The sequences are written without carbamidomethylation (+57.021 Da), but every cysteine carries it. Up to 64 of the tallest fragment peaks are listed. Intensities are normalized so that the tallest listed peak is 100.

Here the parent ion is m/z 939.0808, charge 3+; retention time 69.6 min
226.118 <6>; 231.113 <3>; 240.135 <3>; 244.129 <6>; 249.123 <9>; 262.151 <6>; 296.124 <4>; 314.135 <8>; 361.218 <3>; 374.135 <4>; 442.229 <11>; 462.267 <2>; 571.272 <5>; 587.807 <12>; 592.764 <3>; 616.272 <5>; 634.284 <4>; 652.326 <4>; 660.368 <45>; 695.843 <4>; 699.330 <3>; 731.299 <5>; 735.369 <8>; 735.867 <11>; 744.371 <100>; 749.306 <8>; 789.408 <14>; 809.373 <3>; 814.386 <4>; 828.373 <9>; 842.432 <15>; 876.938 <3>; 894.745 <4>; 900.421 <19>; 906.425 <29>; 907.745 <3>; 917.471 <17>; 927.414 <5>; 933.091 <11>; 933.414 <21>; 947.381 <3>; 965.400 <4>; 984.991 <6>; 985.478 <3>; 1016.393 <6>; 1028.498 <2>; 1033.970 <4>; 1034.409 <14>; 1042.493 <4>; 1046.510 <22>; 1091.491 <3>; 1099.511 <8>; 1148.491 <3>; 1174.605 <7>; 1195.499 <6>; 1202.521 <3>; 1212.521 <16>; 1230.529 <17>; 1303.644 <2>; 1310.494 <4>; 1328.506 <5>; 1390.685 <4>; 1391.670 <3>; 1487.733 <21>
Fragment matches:
262.15  y2 +SR
361.22  y3 +V
462.27  y4 +T
660.37  y6 +PT
789.41  y7 +E
917.47  y8 +Q
1046.51  y9 +E
1174.61  y10 +K
587.81  y10 2+
1303.64  y11 +E
652.33  y11 2+
1390.69  y12 +S
695.84  y12 2+
1487.73  y13 +P
744.37  y13 2+
842.43  y15 2+ +PV
1033.97  y18 2+ +SES[+79.9663]
1091.49  y19 2+ +D
1148.49  y20 2+ +N
634.28  b5
749.31  b6 +D
1328.51  b11
1028.50  y9-H2O
735.37  y13-H2O 2+
876.94  y16-H3PO4 2+
1042.49  y19-H3PO4 2+
1099.51  y20-H3PO4 2+
374.14  b3-H2O
616.27  b5-H2O
731.30  b6-H2O
947.38  b8-H2O
1034.41  b9-H3PO4
1230.53  b11-H3PO4
1310.49  b11-H2O
249.12  a2
906.43  parent-H3PO4 3+
933.41  parent-NH3 3+
244.13  internal-DK
296.12  internal-PSE-H2O
314.14  internal-PSE
442.23  internal-PSEK
571.27  internal-PSEKE
699.33  internal-PSEKEQ
735.87  y13-H2O 2+ isotope
Potential peptides: {"EFDKNDSES[+79.9663]PVPSEKEQEPTTVSR": "98%"}
Calculated monoisotopic mass: 2814.2233 Da | Mass error: -1.0 ppm | Explained intensity: 80% | Bond coverage: 15 of 23 | Protein: AO13 ankyrin (unc-44, Q17343) | Protein's organism: Caenorhabditis elegans | Precursor neutral mass: 2814.221 Da | Order not shown by the fragments: E1-K4, S7-S9, P10-V11, P19-T20, S23-R24

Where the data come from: This sample is of Caenorhabditis elegans origin. Sample details: material: whole animals, neuronal proteins labelled by TurboID; genotype: pkc-1(nj3) loss of function; pan-neuronal TurboID; time: young adult; extract: streptavidin-enriched proteins, phosphopeptides. The protein sample was treated with trypsin for digestion. Precursors were fragmented using HCD; instrument: Q Exactive HF.